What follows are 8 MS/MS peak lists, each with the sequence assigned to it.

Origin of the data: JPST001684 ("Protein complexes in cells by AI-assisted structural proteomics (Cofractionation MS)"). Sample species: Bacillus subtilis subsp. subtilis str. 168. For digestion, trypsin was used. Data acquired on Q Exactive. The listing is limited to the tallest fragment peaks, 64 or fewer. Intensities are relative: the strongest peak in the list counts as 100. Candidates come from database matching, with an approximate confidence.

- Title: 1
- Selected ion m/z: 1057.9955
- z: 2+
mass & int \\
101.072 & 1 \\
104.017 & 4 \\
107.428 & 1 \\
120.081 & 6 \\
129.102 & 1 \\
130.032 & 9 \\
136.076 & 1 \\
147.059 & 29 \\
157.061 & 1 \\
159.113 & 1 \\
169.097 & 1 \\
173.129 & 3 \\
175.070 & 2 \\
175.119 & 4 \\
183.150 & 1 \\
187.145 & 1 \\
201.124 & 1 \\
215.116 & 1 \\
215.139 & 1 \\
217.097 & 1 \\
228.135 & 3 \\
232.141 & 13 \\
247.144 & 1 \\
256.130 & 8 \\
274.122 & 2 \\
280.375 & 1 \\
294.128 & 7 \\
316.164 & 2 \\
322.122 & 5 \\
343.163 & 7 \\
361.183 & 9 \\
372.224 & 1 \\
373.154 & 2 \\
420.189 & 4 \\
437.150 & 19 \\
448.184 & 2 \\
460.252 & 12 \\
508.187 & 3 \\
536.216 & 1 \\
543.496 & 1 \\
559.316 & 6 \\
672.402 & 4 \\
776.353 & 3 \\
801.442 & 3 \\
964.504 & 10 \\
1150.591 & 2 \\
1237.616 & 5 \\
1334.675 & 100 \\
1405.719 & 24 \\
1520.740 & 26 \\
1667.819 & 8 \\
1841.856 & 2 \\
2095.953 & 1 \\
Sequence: SSVC[+71.0371]FDAPSWYELVVEGR - fairly high, 90%
Protein match: Octanoyltransferase LipM (lipM, P54511)
Fragment ions: imm. F 120.08 | imm. Y 136.08 | b2-H2O 157.06 | AP internal 169.10 | b2 175.07 | y1 175.12 | y2-NH3 215.12 | y2 232.14 | b3-H2O 256.13 | VC[+71.0371] internal 274.12 | C[+71.0371]F-CO internal 294.13 | C[+71.0371]F internal 322.12 | y3 361.18 | a4 420.19 | C[+71.0371]FD internal 437.15 | b4 448.18 | y4 460.25 | C[+71.0371]FDA internal 508.19 | VC[+71.0371]FD internal 536.22 | y5 559.32 | y6 672.40 | y7 801.44 | y8 964.50 | y9 1150.59 | y10 1237.62 | y11 1334.68 | y12 1405.72 | y13 1520.74 | y14 1667.82 | y15 1841.86

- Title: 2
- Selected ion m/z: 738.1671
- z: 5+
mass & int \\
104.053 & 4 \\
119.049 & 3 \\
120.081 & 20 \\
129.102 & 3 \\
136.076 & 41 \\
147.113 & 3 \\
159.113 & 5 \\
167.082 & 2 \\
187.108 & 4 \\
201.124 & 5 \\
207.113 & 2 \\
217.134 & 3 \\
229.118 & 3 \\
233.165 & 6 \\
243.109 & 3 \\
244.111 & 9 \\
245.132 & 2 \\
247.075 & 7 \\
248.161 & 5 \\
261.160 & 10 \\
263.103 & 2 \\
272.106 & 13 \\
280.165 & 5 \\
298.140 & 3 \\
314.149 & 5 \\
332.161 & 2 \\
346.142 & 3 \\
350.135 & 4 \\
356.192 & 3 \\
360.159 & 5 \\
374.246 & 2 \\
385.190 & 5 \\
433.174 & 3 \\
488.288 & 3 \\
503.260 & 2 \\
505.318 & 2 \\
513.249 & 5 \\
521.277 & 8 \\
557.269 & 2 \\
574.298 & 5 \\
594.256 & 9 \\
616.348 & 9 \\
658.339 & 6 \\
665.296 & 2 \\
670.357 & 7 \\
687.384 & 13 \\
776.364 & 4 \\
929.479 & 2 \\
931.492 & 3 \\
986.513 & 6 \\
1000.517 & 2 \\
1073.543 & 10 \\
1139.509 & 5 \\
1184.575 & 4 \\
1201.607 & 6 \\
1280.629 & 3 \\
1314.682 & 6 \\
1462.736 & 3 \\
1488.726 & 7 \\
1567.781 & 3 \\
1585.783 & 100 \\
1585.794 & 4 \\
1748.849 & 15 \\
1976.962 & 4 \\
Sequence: IFLNQAPFSFDLSVMDLYPC[+71.0371]LQSGGTLHC[+71.0371]VTK - fairly high, 90%
Protein match: D-alanine--D-alanyl carrier protein ligase (dltA, P39581)
Fragment ions: imm. M 104.05 | imm. F 120.08 | y1-H2O 129.10 | imm. Y 136.08 | y1 147.11 | SV-CO internal 159.11 | SV internal 187.11 | LS internal 201.12 | DL internal 229.12 | a2 233.17 | NQ internal 243.11 | PC[+71.0371]-CO internal 244.11 | MD internal 247.08 | y2 248.16 | b2 261.16 | FD internal 263.10 | PC[+71.0371] internal 272.11 | PFS-H2O internal 314.15 | PFS internal 332.16 | VMD internal 346.14 | SFD internal 350.14 | LNQ internal 356.19 | MDL internal 360.16 | b3 374.25 | PC[+71.0371]L internal 385.19 | SVMD internal 433.17 | b4 488.29 | y4-H2O 503.26 | PC[+71.0371]LQ internal 513.25 | y4 521.28 | PFSFD internal 594.26 | b5 616.35 | y5 658.34 | b6-NH3 670.36 | b6 687.38 | y8 929.48 | b8 931.49 | y9 986.51 | b9-H2O 1000.52 | y10 1073.54 | y11-NH3 1184.58 | y11 1201.61 | b11 1280.63 | y12 1314.68 | b13-H2O 1462.74 | y13 1488.73 | y14-H2O 1567.78 | y14 1585.78 | y15 1748.85 | y17 1976.96

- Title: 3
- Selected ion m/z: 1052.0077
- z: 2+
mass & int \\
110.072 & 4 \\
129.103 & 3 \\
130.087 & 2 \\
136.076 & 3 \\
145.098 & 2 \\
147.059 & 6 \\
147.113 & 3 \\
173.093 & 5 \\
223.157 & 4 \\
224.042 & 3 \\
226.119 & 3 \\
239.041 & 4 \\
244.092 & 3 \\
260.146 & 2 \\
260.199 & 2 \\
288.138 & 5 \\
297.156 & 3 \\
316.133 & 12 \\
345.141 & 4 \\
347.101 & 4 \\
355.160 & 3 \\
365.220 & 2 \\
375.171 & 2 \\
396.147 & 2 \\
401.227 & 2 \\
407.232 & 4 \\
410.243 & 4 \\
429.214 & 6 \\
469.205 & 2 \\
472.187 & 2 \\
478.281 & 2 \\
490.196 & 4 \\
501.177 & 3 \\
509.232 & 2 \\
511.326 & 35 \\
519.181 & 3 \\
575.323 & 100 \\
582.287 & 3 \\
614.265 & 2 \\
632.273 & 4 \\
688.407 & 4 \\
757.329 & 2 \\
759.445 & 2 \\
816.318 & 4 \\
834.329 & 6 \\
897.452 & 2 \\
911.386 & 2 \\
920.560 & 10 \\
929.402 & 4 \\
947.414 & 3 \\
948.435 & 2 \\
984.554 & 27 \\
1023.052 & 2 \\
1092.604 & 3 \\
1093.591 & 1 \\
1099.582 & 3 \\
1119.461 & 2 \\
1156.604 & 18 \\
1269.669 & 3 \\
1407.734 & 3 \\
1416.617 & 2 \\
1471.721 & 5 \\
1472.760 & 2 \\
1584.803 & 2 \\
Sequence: TAGDC[+71.0371]LSDIGDPQAIPAM[+15.9949]IK - fairly high, 90%
Protein match: Uncharacterized protein YpgR (ypgR, P54169)
Fragment ions: y1-H2O 129.10 | y1-NH3 130.09 | a2 145.10 | y1 147.11 | b2 173.09 | PQ internal 226.12 | AGD internal 244.09 | y2 260.20 | C[+71.0371]L internal 288.14 | PQA internal 297.16 | PAM[+15.9949] internal 316.13 | b4 345.14 | GDC[+71.0371] internal 347.10 | C[+71.0371]LS internal 375.17 | y3 407.23 | PQAI internal 410.24 | IPAM[+15.9949] internal 429.21 | DC[+71.0371]LS internal 490.20 | b5-H2O 501.18 | y5-CH4SO 511.33 | b5 519.18 | y5 575.32 | b6-H2O 614.27 | b6 632.27 | y6 688.41 | y7 759.45 | b8-H2O 816.32 | b8 834.33 | y9-CH4SO 920.56 | b9-H2O 929.40 | b9 947.41 | y9 984.55 | y11-CH4SO 1092.60 | y10 1099.58 | b11 1119.46 | y11 1156.60

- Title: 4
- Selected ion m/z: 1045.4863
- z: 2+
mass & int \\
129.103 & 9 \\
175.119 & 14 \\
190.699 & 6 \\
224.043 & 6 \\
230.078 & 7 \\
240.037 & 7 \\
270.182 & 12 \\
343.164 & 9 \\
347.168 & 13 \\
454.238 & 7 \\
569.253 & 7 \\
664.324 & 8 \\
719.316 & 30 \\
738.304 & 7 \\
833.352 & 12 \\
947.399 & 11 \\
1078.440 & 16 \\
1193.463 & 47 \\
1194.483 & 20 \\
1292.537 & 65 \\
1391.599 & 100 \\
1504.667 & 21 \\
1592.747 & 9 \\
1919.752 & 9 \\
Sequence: GVLNDSIVVDMNNPTC[+71.0371]GDR - fairly high, 90%
Protein match: Zinc-dependent sulfurtransferase SufU (sufU, O32163)
Fragment ions: a2 129.10 | y1 175.12 | ND internal 230.08 | b3 270.18 | y3 347.17 | b6-NH3 569.25 | y6 719.32 | y7 833.35 | y8 947.40 | y9 1078.44 | y10 1193.46 | y11 1292.54 | y12 1391.60 | y13 1504.67

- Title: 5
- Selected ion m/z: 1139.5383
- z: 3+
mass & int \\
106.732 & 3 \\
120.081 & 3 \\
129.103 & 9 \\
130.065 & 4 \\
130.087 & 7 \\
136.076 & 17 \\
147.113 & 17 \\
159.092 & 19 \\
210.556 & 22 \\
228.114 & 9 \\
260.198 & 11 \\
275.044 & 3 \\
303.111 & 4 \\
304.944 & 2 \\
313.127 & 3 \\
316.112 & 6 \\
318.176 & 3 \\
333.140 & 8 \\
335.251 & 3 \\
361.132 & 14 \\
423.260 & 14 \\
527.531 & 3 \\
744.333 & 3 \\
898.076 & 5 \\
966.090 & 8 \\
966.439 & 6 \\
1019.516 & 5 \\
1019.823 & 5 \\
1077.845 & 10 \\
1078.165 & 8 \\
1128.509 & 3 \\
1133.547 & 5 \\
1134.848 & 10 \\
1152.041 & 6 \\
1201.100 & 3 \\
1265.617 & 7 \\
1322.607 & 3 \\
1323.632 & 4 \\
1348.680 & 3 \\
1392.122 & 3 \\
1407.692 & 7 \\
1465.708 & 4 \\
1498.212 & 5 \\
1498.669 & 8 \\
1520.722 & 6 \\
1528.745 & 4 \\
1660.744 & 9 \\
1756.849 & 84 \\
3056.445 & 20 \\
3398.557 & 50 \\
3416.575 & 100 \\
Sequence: WC[+71.0371]GANGIDKVETLSDHRDMSFGEAFGVYIK - fairly high, 90%
Protein match: Thiol peroxidase (tpx, P80864)
Fragment ions: imm. F 120.08 | y1-H2O 129.10 | y1-NH3 130.09 | imm. Y 136.08 | y1 147.11 | imm. W 159.09 | y2 260.20 | C[+71.0371]GA internal 303.11 | a2 333.14 | b2 361.13 | y3 423.26 | p-H2O 3+ 1133.55 | y21 2+ 1201.10 | y12 1348.68 | y25 2+ 1407.69 | y28 2+ 1528.75 | b15 1660.74 | y15 1756.85 | y28 3056.45

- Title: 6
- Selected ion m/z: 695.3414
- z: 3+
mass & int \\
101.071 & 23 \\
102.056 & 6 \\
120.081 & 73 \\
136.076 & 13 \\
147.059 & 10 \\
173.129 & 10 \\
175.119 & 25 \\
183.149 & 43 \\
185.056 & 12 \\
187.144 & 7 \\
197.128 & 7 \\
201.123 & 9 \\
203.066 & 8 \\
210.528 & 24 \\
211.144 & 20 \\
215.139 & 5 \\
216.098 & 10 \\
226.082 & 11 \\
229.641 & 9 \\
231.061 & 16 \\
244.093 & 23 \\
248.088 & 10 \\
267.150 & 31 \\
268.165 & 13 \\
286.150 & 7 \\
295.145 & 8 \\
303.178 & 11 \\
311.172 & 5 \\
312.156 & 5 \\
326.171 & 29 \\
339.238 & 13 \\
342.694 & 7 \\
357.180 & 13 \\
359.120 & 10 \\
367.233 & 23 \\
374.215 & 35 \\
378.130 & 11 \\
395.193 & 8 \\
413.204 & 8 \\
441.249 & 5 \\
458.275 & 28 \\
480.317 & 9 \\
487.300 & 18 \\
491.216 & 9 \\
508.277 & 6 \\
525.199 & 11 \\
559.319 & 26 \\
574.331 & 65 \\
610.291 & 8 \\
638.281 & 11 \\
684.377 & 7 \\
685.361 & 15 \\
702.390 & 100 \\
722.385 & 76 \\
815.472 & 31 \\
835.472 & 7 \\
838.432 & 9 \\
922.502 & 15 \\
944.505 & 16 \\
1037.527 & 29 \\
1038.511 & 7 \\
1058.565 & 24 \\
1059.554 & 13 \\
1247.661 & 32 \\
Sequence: FFDDLC[+71.0371]TINEIQSLAQR - fairly high, 90%
Protein match: Uncharacterized protein YerC (yerC, Q7BVT7)
Fragment ions: imm. Q 101.07 | imm. E 102.06 | imm. F 120.08 | SL-CO internal 173.13 | y1 175.12 | TI-CO internal 187.14 | TI-H2O internal 197.13 | SL internal 201.12 | DD-CO internal 203.07 | TI internal 215.14 | QS internal 216.10 | NE-H2O internal 226.08 | DD internal 231.06 | NE internal 244.09 | a2 267.15 | y2-NH3 286.15 | b2 295.15 | y2 303.18 | y6-H2O 2+ 342.69 | INE internal 357.18 | y3 374.22 | FDD internal 378.13 | y4 487.30 | FDDL internal 491.22 | b4 525.20 | y5 574.33 | a5 610.29 | b5 638.28 | y6-H2O 684.38 | y6-NH3 685.36 | y6 702.39 | y7 815.47 | y8 944.51 | y9 1058.57

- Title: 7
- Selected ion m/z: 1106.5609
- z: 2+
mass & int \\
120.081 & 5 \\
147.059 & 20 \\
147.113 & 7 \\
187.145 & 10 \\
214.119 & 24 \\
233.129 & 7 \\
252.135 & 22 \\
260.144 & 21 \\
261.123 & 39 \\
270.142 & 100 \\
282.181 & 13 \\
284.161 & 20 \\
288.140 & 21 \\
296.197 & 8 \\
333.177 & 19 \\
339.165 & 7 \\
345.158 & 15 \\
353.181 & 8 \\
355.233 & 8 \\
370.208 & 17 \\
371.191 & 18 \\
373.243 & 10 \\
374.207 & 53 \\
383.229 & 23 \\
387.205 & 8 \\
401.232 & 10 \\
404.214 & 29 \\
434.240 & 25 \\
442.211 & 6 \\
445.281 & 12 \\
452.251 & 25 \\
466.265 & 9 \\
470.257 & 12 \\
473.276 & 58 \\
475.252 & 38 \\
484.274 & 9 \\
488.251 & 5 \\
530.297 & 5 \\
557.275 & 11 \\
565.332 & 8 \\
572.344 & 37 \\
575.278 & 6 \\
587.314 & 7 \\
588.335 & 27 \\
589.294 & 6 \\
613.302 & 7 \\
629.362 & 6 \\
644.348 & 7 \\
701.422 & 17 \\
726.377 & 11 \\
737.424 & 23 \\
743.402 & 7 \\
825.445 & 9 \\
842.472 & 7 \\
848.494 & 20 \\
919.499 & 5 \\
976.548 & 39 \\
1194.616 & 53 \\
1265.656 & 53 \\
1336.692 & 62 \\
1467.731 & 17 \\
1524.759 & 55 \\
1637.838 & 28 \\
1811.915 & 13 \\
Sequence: VSTIC[+71.0371]IGMAASMGAFLLAAGEK - fairly high, 90%
Protein match: ATP-dependent Clp protease proteolytic subunit (clpP, P80244)
Fragment ions: imm. F 120.08 | y1 147.11 | IC[+71.0371]-CO internal 260.14 | b3-H2O 270.14 | IC[+71.0371] internal 288.14 | y3 333.18 | C[+71.0371]IG internal 345.16 | b4-H2O 383.23 | y4 404.21 | AFLL internal 445.28 | y5 475.25 | b5-H2O 557.28 | y6 588.34 | y12-NH3 2+ 589.29 | y7 701.42 | y8 848.49 | y10 976.55 | y12 1194.62 | y13 1265.66 | y14 1336.69 | y15 1467.73 | y16 1524.76 | y17 1637.84

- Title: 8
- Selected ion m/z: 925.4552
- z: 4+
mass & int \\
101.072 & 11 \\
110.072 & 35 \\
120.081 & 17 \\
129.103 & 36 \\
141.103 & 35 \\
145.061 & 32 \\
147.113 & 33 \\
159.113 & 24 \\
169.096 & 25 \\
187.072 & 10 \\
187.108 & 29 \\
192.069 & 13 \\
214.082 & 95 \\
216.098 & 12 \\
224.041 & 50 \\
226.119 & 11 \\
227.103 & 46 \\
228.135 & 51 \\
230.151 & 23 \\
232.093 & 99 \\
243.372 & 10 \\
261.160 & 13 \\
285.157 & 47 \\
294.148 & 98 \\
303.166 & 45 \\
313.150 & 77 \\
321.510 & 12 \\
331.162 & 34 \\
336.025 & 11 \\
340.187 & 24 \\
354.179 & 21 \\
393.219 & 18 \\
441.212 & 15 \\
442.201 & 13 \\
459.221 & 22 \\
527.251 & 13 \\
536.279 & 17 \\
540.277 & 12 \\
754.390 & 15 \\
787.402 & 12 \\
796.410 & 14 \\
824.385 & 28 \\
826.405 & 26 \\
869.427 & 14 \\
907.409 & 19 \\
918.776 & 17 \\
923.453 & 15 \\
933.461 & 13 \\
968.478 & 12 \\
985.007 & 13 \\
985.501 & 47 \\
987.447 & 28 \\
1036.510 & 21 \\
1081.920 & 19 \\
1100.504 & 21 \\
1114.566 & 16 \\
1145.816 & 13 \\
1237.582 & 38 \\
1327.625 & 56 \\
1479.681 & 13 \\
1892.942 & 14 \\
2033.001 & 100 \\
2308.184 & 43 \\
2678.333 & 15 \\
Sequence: SGSVQVEFLHQDPELPAGQTVLEHIYSGESAVM(ox)K - fairly high, 90%
Modified residues: oxidation on M33
Calculated mass: 3697.7934 Da
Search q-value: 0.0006
Protein match: Uncharacterized ABC transporter ATP-binding protein YfmR (yfmR, O06476)
Fragment ions: imm. Q 101.07 | imm. H 110.07 | imm. F 120.08 | y1-H2O 129.10 | PA-CO internal 141.10 | b2 145.06 | y1 147.11 | SV-CO internal 159.11 | PA internal 169.10 | GE internal 187.07 | SV internal 187.11 | b3-H2O 214.08 | PAG internal 226.12 | PE internal 227.10 | VQ internal 228.14 | y2-CH4SO 230.15 | b3 232.09 | FL internal 261.16 | y2 294.15 | a4 303.17 | b4-H2O 313.15 | b4 331.16 | PEL internal 340.19 | PAGQ internal 354.18 | y3 393.22 | b5-H2O 441.21 | b5 459.22 | b6-H2O 540.28 | y8 824.39 | y9-CH4SO 923.45 | y18 2+ 968.48 | y9 987.45 | y11 1237.58 | b12 1327.63 | y19 2033.00 | y22-CH4SO 2308.18